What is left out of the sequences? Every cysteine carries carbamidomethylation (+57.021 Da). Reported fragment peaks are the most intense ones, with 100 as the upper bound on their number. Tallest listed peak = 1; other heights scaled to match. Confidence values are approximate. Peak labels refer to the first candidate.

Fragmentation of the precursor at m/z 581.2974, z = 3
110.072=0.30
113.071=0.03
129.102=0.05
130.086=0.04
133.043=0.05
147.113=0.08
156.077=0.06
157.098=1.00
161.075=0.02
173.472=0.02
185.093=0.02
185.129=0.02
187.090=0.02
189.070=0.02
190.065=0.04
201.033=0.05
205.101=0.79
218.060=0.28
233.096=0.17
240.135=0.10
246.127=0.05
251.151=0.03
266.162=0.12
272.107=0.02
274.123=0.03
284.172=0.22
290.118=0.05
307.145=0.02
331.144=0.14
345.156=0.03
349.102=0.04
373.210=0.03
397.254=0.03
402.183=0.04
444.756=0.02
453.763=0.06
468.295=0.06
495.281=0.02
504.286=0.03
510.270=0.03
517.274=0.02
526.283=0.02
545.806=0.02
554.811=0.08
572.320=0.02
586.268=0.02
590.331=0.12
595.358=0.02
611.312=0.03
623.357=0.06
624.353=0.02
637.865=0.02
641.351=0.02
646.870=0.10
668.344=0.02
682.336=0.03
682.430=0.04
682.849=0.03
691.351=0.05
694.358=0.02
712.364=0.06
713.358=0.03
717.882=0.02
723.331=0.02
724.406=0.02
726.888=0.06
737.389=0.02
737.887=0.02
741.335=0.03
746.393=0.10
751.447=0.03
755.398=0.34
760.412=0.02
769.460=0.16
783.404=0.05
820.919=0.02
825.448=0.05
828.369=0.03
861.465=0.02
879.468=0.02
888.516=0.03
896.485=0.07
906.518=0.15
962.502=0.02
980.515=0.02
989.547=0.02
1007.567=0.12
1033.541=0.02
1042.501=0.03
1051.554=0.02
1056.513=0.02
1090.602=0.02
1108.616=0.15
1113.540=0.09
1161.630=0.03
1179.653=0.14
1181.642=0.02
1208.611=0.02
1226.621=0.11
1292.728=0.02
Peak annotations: 147.113 y1 +K | 284.172 y2 +H | 397.254 y3 +I | 468.295 y4 +A | 682.430 y5 +K(hib) | 769.460 y6 +S | 906.518 y7 +H | 453.763 y7²⁺ | 1007.567 y8 +T | 504.286 y8²⁺ | 1108.616 y9 +T | 554.811 y9²⁺ | 1179.653 y10 +A | 590.331 y10²⁺ | 1292.728 y11 +L | 646.870 y11²⁺ | 726.888 y12²⁺ +C | 755.398 y13²⁺ +G | 820.919 y14²⁺ +M | 233.096 b2 +TM | 290.118 b3 +G | 129.102 y1-H2O | 130.086 y1-NH3 | 266.162 y2-H2O | 751.447 y6-H2O | 888.516 y7-H2O | 444.756 y7-H2O²⁺ | 495.281 y8-H2O²⁺ | 1090.602 y9-H2O | 545.806 y9-H2O²⁺ | 637.865 y11-H2O²⁺ | 717.882 y12-H2O²⁺ | 746.393 y13-H2O²⁺ | 272.107 b3-H2O | 205.101 a2 | 161.075 MG-CO internal | 185.129 LA internal | 189.070 MG internal | 190.065 GC-CO internal | 218.060 GC internal | 246.127 CL-CO internal | 251.151 IH internal | 274.123 CL internal | 331.144 GCL internal | 349.102 MGC internal | 373.210 SK(hib)A internal | 402.183 GCLA internal | 510.270 HSK(hib)A internal | 110.072 H immonium | 133.043 C(cam) immonium
Proposed peptide: TMGCLATTHSK(hib)AIHK (90%)
Modified residues: hydroxyisobutyrylation on K11
Molecular formula: C73H124N22O23S2
Precursor mass error: +3.0 ppm
Explained intensity: 65%
Bond coverage: 14 of 14
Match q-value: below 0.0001
Protein match: 4-aminobutyrate aminotransferase, mitochondrial (Abat, P61922)
Position in protein: 221-235
Species: Mus musculus
Residues whose order the peaks leave open: none

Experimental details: Source species: Mus musculus. Protein digestion was performed with trypsin. For these measurements the instrument was Q Exactive Plus and fragmentation was done by HCD.